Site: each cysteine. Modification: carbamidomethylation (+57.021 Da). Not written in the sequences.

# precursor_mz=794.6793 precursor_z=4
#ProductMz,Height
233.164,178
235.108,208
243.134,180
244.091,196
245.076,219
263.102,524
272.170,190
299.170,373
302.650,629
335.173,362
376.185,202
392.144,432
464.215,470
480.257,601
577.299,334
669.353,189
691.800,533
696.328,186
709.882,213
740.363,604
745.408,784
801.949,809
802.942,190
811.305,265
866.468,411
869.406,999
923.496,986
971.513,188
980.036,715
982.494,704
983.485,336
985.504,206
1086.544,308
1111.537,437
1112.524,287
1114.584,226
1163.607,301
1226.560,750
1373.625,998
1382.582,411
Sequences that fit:
  TGSGASLLGGTTTIINEIAVRPGLSITDAYAR [probable, 90%]
Modifications: none
Calculated mass: 3174.6885 Da
Error: -0.1 ppm
Explained intensity: 34%
Measured neutral mass: 3174.688 Da
Peak labels: y4 at 480.257 | y6 at 696.328 | y11 at 1163.607 | y13^2+ at 709.882 | y14^2+ at 745.408 | y15^2+ at 801.949 | y16^2+ at 866.468 | y17^2+ at 923.496 | y18^2+ at 980.036 | y18-NH3^2+ at 971.513 | b8-H2O at 669.353 | b12-H2O at 985.504 | b13-H2O at 1086.544
Probably mixed in: TLFDEIEYIEGMK, 2+, precursor 794.38. Ions: y3 at 335.173 | y4 at 464.215 | y5 at 577.299 | y6 at 740.363 | y7 at 869.406 | y8 at 982.494 | y9 at 1111.537 | y10 at 1226.560 | y11 at 1373.625

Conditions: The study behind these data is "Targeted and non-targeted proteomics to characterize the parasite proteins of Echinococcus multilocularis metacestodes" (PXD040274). Organism(s): Echinococcus multilocularis. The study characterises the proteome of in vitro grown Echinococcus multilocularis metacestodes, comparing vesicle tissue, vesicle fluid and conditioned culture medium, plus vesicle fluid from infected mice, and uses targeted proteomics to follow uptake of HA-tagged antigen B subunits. The digestion used trypsin. Acquired with HCD fragmentation.